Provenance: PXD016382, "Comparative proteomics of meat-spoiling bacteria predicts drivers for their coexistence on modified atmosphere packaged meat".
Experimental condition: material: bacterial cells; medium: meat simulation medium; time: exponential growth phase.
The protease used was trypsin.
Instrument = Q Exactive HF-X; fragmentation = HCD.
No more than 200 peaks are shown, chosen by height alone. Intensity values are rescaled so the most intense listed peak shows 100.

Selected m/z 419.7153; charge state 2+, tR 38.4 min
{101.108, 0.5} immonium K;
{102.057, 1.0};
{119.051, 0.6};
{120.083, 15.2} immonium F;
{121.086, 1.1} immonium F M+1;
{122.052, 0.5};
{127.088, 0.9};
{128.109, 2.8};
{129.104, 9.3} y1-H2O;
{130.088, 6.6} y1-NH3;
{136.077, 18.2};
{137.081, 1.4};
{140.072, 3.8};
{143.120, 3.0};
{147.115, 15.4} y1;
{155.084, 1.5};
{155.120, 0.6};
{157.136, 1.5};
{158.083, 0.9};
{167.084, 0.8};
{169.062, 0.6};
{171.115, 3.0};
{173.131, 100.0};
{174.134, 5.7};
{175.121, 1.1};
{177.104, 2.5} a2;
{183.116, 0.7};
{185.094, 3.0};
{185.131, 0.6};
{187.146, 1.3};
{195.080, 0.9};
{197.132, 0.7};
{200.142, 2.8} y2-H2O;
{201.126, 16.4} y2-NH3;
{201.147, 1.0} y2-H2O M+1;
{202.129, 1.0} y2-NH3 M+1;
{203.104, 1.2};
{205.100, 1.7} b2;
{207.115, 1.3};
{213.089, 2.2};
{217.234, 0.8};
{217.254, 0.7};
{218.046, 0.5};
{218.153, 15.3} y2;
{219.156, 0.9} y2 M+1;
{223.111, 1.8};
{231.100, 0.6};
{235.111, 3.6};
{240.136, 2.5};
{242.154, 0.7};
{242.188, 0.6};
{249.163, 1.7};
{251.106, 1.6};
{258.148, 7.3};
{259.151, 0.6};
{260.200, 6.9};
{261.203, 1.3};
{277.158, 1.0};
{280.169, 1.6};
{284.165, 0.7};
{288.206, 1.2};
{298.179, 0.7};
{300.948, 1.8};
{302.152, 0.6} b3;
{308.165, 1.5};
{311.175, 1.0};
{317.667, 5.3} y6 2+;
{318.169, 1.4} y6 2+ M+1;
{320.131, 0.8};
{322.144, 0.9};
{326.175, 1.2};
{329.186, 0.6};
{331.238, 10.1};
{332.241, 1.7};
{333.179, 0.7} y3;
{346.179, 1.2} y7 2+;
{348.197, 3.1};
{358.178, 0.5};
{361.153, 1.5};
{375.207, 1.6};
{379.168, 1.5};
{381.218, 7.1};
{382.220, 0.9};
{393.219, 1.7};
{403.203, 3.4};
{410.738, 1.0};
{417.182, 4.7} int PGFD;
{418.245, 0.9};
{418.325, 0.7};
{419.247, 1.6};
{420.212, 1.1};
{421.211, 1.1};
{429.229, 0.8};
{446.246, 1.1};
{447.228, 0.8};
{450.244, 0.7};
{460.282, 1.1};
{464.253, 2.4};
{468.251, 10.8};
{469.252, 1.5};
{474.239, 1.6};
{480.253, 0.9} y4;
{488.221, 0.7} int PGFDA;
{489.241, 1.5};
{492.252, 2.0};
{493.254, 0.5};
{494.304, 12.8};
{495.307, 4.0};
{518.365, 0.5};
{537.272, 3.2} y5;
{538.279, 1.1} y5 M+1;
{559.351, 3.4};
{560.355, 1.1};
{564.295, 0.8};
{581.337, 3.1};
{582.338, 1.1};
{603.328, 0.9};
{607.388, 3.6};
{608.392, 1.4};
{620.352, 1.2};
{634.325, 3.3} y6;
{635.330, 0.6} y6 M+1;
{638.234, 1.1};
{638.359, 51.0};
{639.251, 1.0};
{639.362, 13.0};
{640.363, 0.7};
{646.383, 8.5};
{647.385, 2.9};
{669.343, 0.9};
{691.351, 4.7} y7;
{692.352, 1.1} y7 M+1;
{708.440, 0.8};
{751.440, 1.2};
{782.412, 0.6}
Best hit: FGPGFDAK - 0.99
Formula: C40H55N9O11
Share of listed intensity explained: 24%
Backbone bonds with an ion: 7 of 7
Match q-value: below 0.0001
Observed mass: 837.416 Da
Further peaks fit a co-eluting peptide: SLGLSYAK (2+, m/z 419.74): b3 (258.148), y3 (381.218), y4 (468.251), y5 (581.337), y6 (638.359), y7 (751.440)